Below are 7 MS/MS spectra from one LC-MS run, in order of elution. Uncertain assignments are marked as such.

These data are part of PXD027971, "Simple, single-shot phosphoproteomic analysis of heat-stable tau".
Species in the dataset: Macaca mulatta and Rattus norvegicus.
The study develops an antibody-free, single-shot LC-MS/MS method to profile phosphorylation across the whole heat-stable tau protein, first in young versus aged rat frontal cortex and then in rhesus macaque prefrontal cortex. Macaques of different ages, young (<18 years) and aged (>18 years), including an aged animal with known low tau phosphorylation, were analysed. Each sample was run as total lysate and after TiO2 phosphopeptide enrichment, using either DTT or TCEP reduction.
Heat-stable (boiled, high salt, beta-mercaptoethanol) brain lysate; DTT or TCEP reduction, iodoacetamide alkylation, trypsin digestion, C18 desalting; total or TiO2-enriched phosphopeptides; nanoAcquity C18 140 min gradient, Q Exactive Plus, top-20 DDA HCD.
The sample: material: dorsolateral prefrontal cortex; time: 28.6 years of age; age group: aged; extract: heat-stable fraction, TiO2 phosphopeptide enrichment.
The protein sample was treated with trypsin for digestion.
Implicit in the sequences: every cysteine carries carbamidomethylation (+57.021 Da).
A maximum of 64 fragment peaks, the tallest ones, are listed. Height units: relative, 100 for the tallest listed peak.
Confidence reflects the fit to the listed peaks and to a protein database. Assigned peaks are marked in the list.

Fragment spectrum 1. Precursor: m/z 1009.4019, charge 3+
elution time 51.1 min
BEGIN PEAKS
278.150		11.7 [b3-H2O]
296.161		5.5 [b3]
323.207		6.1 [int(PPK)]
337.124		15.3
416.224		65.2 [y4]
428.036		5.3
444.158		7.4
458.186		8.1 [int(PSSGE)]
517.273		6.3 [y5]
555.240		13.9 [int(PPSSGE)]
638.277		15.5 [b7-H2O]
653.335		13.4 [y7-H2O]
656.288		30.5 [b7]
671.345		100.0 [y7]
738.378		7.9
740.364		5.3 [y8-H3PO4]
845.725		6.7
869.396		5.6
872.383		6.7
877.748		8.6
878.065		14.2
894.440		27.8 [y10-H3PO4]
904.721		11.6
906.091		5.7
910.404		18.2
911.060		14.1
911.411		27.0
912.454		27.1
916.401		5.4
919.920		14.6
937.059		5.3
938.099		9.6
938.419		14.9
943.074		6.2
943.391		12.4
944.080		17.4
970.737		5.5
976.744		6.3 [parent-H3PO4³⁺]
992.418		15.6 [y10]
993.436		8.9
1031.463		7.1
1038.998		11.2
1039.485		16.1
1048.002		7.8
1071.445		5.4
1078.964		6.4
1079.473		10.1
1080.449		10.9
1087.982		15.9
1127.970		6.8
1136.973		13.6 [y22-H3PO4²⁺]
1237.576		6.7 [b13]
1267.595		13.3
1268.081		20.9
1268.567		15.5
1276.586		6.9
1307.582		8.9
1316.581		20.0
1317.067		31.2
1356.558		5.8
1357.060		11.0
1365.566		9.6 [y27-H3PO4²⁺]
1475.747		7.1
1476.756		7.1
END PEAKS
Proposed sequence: TPPSSGEPPKSGDRS[Phospho]GYSS[Phospho]PGS[Phospho]PGTPGSR, probability 0.45; else TPPSSGEPPKSGDRSGY[Phospho]SS[Phospho]PGS[Phospho]PGTPGSR, probability 0.35; else other, probability 0.20
Too few site-determining ions to place the modification firmly.

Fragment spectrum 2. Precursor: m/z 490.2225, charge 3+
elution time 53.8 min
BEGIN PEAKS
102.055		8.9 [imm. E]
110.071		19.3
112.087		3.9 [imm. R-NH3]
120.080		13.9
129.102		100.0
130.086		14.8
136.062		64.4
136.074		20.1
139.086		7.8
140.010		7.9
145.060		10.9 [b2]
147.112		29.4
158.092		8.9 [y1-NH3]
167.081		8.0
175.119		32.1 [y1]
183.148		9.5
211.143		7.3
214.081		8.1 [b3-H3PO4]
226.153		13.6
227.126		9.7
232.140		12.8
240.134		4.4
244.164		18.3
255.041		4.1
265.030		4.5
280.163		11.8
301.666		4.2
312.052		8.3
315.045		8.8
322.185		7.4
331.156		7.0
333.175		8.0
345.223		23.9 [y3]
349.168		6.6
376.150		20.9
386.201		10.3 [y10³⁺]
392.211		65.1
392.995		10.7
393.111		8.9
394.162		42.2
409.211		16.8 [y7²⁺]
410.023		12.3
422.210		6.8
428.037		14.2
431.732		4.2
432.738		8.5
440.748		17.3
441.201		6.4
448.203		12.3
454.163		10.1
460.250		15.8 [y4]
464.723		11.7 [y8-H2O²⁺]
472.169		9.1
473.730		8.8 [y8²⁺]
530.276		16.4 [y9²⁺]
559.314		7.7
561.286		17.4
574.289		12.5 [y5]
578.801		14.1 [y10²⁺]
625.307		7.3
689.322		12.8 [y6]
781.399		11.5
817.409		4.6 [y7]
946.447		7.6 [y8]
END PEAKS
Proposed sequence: SGS[Phospho]PLEKDNDGLR via the M+1 peak, probability 0.95; else S[Phospho]GSPLEKDNDGLR via the M+1 peak, probability 0.05
Too few site-determining ions to place the modification firmly.
Molecular formula: C56H95N18O26P
Bonds covered: 10 of 12

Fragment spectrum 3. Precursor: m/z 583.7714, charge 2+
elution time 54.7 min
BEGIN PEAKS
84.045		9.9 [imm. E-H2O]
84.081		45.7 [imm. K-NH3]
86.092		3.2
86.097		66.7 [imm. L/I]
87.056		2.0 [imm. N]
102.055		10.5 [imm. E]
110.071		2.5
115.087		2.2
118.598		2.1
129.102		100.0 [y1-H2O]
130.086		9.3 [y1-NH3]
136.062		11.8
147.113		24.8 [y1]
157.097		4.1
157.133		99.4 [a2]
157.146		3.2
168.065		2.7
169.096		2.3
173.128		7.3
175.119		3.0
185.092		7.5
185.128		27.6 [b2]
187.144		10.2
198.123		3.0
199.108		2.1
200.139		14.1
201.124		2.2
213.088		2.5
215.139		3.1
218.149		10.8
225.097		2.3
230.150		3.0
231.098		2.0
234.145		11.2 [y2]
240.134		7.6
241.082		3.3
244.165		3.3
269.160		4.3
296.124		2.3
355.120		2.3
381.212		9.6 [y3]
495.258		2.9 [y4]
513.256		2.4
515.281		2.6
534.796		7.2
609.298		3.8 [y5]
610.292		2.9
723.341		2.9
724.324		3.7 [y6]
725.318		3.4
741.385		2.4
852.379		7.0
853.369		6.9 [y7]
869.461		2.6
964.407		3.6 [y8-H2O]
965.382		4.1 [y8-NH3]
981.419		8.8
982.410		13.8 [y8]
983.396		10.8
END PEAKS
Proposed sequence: AIEEN[Deamidated]NNFSK, probability 0.65; else AIEENN[Deamidated]NFSK, probability 0.15; else ALEEN[Deamidated]NNFSK, probability 0.10

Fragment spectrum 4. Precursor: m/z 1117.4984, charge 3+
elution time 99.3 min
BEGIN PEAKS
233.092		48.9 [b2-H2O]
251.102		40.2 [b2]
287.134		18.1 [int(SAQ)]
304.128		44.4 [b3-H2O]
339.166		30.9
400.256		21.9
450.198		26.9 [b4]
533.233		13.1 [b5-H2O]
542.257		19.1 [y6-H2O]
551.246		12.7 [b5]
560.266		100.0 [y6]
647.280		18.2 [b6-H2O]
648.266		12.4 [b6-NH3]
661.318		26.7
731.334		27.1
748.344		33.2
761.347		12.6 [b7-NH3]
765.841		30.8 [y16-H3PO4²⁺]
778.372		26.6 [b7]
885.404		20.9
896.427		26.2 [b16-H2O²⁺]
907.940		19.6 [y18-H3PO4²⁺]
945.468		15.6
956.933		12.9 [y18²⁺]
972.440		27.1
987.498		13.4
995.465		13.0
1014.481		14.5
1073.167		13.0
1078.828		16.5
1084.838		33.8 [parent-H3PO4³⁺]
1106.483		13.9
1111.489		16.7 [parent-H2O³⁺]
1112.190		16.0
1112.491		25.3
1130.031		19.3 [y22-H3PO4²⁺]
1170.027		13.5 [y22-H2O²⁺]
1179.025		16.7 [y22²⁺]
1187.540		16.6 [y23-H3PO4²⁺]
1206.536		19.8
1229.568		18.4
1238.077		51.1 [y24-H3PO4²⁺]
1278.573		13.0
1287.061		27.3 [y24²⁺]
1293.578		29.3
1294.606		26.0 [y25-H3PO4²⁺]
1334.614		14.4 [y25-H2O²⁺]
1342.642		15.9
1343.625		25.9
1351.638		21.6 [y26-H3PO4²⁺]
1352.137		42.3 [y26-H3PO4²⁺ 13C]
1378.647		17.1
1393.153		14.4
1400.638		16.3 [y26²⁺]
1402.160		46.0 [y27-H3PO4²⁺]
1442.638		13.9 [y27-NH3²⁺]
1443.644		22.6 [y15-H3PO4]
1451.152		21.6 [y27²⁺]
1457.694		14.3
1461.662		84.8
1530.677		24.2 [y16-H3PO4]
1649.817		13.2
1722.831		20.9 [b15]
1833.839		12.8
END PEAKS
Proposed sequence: YSAQTNITDESLDRKSPASSFSHST[Phospho]PSGN[Deamidated]GK, probability 0.90
Molecular formula: C136H213N40O57P
Bonds covered: 8 of 30

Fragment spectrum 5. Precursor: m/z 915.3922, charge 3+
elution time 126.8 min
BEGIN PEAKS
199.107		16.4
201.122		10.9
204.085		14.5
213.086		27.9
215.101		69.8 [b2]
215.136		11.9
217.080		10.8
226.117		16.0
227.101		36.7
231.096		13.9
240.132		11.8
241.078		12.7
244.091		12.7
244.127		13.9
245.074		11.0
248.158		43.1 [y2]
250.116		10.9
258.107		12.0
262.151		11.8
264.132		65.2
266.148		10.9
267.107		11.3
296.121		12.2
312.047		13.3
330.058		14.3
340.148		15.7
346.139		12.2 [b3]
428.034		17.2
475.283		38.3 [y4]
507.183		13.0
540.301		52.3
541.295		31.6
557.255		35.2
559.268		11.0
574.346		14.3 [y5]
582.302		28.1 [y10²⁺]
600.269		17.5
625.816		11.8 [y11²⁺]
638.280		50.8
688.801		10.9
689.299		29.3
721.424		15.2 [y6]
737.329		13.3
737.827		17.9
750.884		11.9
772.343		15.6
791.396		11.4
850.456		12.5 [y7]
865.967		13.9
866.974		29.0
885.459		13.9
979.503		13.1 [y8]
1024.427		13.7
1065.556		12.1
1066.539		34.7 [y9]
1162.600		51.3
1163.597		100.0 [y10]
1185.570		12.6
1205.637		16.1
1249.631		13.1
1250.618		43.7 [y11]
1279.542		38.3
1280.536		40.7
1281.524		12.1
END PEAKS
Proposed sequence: DVMSDETNNEETESPSQ[Deamidated]EFVNITK, probability 0.85; else other, probability 0.15
Molecular formula: C112H174N28O50S
Bonds covered: 11 of 23

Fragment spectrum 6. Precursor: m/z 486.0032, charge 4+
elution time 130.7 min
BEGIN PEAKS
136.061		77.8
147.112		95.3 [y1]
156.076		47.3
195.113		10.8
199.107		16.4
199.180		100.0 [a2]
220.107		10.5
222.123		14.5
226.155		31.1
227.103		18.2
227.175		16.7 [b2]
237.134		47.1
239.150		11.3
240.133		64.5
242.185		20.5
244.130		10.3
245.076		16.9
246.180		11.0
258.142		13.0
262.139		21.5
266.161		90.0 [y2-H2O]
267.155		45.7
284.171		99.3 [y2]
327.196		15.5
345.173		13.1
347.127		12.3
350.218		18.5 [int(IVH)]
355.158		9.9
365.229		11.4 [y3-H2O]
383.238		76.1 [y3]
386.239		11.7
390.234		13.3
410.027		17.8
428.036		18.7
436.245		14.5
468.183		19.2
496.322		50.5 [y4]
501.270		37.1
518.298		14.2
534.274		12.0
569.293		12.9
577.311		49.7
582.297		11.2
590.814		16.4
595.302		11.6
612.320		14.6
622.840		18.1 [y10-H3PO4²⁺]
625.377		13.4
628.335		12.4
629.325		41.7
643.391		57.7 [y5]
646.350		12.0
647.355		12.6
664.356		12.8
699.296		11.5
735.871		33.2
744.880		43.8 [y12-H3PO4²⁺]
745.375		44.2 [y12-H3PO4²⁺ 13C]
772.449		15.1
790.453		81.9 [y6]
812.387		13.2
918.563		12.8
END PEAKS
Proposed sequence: ILKEN[Deamidated]S[Phospho]EQKFFIVHK, probability 0.75; else ILKENS[Phospho]EQKFFIVHK via the M+1 peak, probability 0.15
Either deamidation, or the instrument picked a heavier isotope.

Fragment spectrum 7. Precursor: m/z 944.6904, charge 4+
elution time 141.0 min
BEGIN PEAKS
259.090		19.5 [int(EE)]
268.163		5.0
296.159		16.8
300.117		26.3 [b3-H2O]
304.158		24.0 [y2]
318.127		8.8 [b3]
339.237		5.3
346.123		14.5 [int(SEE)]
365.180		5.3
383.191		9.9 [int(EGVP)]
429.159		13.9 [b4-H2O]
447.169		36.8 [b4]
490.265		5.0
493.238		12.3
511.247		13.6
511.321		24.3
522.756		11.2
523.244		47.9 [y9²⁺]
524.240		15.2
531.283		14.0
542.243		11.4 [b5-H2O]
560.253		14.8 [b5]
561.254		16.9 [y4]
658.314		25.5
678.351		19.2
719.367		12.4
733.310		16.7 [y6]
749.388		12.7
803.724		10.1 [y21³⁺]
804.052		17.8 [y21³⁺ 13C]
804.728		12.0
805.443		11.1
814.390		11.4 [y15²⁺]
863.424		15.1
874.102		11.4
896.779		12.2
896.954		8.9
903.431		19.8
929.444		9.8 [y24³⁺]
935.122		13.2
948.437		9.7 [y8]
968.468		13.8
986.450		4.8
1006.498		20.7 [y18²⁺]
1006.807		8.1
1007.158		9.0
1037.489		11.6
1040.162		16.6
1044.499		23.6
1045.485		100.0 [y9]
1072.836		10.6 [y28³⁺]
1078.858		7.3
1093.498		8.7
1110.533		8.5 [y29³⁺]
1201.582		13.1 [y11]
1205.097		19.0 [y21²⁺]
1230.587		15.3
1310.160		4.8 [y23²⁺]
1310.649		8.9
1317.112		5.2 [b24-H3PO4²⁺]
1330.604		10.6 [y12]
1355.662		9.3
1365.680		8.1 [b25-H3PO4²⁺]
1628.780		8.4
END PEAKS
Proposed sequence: TSEELTDVDS[Phospho]PLPHYRVEPSLEGVPSKGN[Deamidated]QEER, probability 0.85; else other, probability 0.15
Molecular formula: C157H248N43O63P
Bonds covered: 15 of 32